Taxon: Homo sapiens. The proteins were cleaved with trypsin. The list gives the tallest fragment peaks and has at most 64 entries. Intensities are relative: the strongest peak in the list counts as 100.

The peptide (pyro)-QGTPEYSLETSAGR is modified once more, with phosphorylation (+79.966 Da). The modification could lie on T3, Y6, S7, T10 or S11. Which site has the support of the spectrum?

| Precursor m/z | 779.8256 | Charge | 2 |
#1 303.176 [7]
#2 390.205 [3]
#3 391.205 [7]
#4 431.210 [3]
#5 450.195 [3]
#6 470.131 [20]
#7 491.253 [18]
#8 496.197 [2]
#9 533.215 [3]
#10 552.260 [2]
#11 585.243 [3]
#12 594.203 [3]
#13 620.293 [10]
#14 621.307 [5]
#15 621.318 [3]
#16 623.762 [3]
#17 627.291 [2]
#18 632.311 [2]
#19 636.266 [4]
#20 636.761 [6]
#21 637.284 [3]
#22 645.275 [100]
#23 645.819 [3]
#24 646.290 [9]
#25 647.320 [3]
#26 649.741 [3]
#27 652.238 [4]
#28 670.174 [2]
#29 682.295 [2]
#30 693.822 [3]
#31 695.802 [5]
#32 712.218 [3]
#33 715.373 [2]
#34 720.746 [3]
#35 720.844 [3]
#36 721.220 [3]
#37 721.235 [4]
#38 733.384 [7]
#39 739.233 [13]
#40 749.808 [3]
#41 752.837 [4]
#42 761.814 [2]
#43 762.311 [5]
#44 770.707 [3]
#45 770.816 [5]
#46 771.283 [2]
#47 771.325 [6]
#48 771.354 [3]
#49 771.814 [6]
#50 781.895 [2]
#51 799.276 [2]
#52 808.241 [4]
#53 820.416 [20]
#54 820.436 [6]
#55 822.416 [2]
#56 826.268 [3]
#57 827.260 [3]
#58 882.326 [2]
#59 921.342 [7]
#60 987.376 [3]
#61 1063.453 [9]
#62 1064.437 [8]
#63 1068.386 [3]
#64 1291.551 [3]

Result: site Y6, (pyro)-QGTPEY(ph)SLETSAGR. Take b6 at 739.233 and y8 at 820.416: this evidence fits Y6 and not S7. Checked against b5 at 496.197, y11(2+) at 645.275 and y9 at 1063.453: Y6 fits, no fit for T3. Placement on Y6 fits y5 at 491.253, b6 at 739.233 and y8 at 820.416; placement on T10 does not.

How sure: 0.99
Peaks accounted for: 303.176 is y3, 390.205 is y4, 431.210 is int SLET, 470.131 is int PEY(ph), 491.253 is y5, 496.197 is b5, 620.293 is y6, 636.266 is y11-H2O(2+), 636.761 is y11-NH3(2+), 645.275 is y11(2+), 695.802 is y12(2+), 715.373 is y7-H2O, 721.220 is b6-H2O, 733.384 is y7, 739.233 is b6, 770.816 is parent-H2O(2+), 771.325 is parent-NH3(2+), 808.241 is b7-H2O, 820.416 is y8, 826.268 is b7, 921.342 is b8-H2O, 1063.453 is y9, 1068.386 is b9